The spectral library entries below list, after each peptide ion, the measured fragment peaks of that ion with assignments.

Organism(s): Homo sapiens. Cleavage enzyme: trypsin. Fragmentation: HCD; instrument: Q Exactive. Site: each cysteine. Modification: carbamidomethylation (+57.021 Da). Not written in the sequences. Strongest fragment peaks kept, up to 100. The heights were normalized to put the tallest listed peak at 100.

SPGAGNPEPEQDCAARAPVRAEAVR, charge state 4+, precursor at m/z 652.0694
101.071 2 immonium Q
127.050 1
129.065 2 int. GA
129.102 3
147.112 3
155.081 4 int. PG
157.097 17 a2
172.071 1 int. GN
175.119 9 y1
185.092 9 b2
185.165 3
199.108 6 int. PE-28
217.082 1
224.103 4 b3-18
226.119 3 int. PGA
227.103 8 int. PE
242.113 16 b3
255.108 1
283.140 4 int. PGAG
285.155 6 a4
294.107 2
295.140 3 b4-18
300.130 2 int. GAGN
303.202 3
313.150 7 b4
345.224 2 y3
352.161 5 b5-18
365.145 3
370.172 4 b5
380.155 4
397.183 3 int. PGAGN
407.173 4
434.242 3
439.193 3
449.176 3
466.203 5 b6-18
467.185 5 b6-17
470.187 2 int. PEQD
476.261 8 y13^3
478.249 3
484.214 8 b6
506.245 2
531.266 2
531.517 2
544.276 1
545.303 2 y5
557.289 4 y15^3
588.273 5
598.801 2
620.310 3
626.057 1
626.308 3
626.980 4
627.313 6
630.310 18 y24^4
630.560 29 y24^4 M+1
630.811 18 y24^4 M+2
632.654 48 y17^3
639.057 3
639.307 2
643.305 2
643.561 2
647.564 2 precursor-18^4
647.813 3 precursor-17^4
648.064 4 precursor-17^4 M+1
669.663 3
675.667 7 y18^3
696.013 2
696.281 2 int. PEPEQD
702.345 6
705.373 2 y13-17^2
708.018 100 y19^3
713.886 9 y13^2
740.356 3
746.033 13 y20^3
759.696 2
762.886 2 y14-17^2
765.039 31 y21^3
772.410 1
783.043 1
788.718 11 y22^3
802.052 4
807.726 28 y23^3
811.383 2
826.916 2 y15-17^2
835.424 1 y15^2
840.411 2
870.924 1
891.439 2 y16-17^2
903.469 1
918.957 1
939.471 2 y17-18^2
939.965 10 y17-17^2
948.477 14 y17^2
974.478 3
974.961 2
983.477 1
1013.501 2
1053.014 2 y19-17^2
1061.526 3 y19^2
Assignment confidence: firm